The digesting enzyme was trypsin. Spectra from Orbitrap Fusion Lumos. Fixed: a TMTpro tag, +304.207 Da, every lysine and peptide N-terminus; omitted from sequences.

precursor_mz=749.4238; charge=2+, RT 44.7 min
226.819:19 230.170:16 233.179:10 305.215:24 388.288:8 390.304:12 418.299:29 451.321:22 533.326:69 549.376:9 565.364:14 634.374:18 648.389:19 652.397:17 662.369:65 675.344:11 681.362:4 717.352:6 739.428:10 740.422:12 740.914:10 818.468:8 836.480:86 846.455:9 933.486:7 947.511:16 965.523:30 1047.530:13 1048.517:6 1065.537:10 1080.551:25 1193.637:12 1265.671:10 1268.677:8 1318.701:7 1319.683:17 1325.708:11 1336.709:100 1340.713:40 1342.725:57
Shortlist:
- LDEPSSNK (prob. 0.99)
Elemental formula: C52[13C]14H110N12[15N]4O22
Error: -0.1 ppm
Explained intensity: 57%
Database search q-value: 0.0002
Neutral mass: 1496.833 Da
Order taken from the database: none
Peak identities:
ion	m/z
y(5)	836.480
b(2)	533.326
b(3)	662.369
y(6)	965.523
b(1)	418.299
y(7)	1080.551
whole tag	305.215
y(1)	451.321
a(3)	634.374
y(3)	652.397
y(6)-H2O	947.511
y(2)	565.364
b(7)	1047.530
parent-H2O++	740.422
a(1)	390.304
parent-NH3++	740.914
y(4)	739.428
b(5)	846.455
y(5)-H2O	818.468
b(6)	933.486